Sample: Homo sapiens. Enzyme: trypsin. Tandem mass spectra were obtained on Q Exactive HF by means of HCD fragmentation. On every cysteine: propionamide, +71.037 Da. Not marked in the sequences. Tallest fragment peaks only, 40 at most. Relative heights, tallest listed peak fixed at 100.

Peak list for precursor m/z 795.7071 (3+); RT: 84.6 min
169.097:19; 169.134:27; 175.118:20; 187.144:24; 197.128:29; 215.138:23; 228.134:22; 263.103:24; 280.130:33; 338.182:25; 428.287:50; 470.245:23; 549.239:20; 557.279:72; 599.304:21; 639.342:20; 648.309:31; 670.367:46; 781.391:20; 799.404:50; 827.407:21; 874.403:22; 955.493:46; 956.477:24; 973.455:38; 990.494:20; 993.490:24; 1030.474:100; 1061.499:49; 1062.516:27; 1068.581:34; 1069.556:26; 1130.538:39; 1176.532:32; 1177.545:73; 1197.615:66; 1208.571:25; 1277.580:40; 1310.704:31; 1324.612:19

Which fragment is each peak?
175.118	y1 +R
470.245	y4 +GHT
557.279	y5 +S
670.367	y6 +L
799.404	y7 +E
973.455	y8 +C
1030.474	y9 +G
1177.545	y10 +F
1324.612	y11 +F
197.128	b2 +VP
827.407	b8
1061.499	b10 +SF
1208.571	b11 +F
781.391	y7-H2O
169.134	a2
169.097	internal-PA

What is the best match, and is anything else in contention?
1) VPAPVTM[Oxidation]DSFFFGCELSGHTR: very high, 99%

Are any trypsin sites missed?
Zero missed sites.